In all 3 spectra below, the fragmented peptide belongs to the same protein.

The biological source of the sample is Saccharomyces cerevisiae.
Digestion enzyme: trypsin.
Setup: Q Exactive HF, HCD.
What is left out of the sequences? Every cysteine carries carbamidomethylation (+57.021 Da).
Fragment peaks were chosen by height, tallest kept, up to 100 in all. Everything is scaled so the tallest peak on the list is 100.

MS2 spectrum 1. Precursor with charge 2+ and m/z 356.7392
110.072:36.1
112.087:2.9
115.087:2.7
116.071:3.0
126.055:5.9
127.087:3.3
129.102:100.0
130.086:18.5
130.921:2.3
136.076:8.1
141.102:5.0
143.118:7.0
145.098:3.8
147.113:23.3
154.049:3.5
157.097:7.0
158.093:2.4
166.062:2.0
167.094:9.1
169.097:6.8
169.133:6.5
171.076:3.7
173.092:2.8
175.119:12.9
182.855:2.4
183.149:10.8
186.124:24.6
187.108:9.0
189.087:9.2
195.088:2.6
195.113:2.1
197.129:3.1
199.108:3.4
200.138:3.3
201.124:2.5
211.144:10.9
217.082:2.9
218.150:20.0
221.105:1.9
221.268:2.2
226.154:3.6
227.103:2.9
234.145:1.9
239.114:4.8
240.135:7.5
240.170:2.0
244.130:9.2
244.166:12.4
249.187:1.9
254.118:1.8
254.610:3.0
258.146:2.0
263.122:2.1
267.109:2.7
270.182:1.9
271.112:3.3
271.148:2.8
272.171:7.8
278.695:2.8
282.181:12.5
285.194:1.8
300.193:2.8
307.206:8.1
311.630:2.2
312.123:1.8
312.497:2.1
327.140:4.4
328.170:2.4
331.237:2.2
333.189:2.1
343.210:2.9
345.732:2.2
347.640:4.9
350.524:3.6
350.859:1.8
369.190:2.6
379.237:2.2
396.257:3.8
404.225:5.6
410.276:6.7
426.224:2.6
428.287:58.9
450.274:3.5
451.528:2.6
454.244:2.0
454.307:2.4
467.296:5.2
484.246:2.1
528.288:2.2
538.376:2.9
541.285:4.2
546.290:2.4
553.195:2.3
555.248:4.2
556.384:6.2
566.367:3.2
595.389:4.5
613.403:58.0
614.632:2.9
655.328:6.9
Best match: VGKPIAK - 0.99
Fragment matches: 147.11 (y(1)); 218.15 (y(2)); 331.24 (y(3)); 428.29 (y(4)); 556.38 (y(5)); 278.70 (y(5) 2+); 613.40 (y(6)); 307.21 (y(6) 2+); 157.10 (b(2)); 285.19 (b(3)); 566.37 (b(6)); 130.09 (y(1)-NH3); 200.14 (y(2)-H2O); 201.12 (y(2)-NH3); 410.28 (y(4)-H2O); 270.18 (y(5)-NH3 2+); 129.10 (a(2)); 183.15 (int(PI-CO)); 186.12 (int(GK)); 211.14 (int(PI)); 226.15 (int(KP)); 282.18 (int(PIA))

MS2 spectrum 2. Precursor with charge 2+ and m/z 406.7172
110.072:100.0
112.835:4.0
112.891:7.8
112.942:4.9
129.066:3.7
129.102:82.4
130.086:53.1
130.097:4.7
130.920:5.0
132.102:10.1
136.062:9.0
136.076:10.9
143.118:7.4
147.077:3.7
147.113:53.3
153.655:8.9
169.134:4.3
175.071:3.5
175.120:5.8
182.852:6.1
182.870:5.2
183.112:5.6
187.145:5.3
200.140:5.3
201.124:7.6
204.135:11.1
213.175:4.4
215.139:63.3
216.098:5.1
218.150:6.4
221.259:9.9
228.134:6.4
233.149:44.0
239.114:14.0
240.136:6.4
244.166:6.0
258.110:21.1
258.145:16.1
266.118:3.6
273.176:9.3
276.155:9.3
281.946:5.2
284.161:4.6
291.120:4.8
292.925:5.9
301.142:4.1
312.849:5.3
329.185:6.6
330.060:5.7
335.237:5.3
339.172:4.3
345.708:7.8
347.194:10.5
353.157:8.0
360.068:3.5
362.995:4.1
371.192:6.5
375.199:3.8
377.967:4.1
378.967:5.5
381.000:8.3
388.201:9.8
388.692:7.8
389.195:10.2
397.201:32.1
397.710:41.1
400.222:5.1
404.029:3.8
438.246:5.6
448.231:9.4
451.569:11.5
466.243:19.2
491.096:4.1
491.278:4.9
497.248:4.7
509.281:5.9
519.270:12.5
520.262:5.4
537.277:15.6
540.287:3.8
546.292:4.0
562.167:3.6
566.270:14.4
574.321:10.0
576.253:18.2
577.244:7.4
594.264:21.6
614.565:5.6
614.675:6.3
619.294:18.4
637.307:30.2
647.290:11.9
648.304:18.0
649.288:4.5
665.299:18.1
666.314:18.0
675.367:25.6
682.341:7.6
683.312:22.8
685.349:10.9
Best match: HTNLAEK - 0.98
Fragment matches: 147.11 (y(1)); 276.16 (y(2)); 347.19 (y(3)); 574.32 (y(5)); 675.37 (y(6)); 239.11 (b(2)); 353.16 (b(3)); 466.24 (b(4)); 537.28 (b(5)); 666.31 (b(6)); 129.10 (y(1)-H2O); 130.09 (y(1)-NH3); 258.15 (y(2)-H2O); 329.19 (y(3)-H2O); 448.23 (b(4)-H2O); 519.27 (b(5)-H2O); 648.30 (b(6)-H2O); 649.29 (b(6)-NH3); 438.25 (a(4)); 509.28 (a(5)); 397.71 (precursor-H2O 2+); 110.07 (imm H)

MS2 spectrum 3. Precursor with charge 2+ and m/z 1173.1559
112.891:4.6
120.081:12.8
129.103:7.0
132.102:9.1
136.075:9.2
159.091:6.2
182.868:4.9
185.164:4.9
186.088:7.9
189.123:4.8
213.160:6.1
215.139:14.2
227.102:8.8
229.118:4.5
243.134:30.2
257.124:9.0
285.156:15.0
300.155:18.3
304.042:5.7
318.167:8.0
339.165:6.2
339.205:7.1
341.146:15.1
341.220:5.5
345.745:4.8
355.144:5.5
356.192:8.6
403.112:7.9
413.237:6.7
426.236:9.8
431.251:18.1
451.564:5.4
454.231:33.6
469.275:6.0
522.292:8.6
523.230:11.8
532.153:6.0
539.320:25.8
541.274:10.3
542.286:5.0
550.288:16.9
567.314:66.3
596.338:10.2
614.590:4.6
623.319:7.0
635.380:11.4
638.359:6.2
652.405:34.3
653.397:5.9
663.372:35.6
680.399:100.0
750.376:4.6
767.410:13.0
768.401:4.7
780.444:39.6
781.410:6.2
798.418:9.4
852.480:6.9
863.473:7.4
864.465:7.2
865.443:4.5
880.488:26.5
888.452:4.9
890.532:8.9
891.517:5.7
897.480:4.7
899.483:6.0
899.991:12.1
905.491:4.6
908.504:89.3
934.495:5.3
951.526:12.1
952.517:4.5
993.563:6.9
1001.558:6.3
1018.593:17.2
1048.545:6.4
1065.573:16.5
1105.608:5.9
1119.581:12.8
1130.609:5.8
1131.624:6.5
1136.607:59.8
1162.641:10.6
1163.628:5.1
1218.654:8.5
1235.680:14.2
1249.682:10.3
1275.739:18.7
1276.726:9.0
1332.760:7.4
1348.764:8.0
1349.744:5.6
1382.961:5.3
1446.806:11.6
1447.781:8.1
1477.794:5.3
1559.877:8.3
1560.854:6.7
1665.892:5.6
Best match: LPENLLPLQSGIGNIANAVIEGL - 0.99
Fragment matches: 132.10 (y(1)); 189.12 (y(2)); 318.17 (y(3)); 431.25 (y(4)); 1665.89 (y(17)); 454.23 (b(4)); 567.31 (b(5)); 680.40 (b(6)); 890.53 (b(8)); 1018.59 (b(9)); 1105.61 (b(10)); 1162.64 (b(11)); 1275.74 (b(12)); 1332.76 (b(13)); 1446.81 (b(14)); 1559.88 (b(15)); 300.16 (y(3)-H2O); 413.24 (y(4)-H2O); 550.29 (b(5)-NH3); 663.37 (b(6)-NH3); 1001.56 (b(9)-NH3); 426.24 (a(4)); 539.32 (a(5)); 652.41 (a(6)); 257.12 (int(ANA)); 285.16 (int(IGN)); 339.21 (int(PLQ)); 341.15 (int(PEN)); 341.22 (int(NLL)); 356.19 (int(GNIA)); 596.34 (int(PLQSGI))

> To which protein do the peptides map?
Acetyl-CoA hydrolase (ACH1, P32316).

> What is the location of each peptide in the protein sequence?
VGKPIAK (98-104), LPENLLPLQSGIGNIANAVIEGL (267-289), HTNLAEK (508-514).

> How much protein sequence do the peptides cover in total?
37 of the 526 residues, or 7%.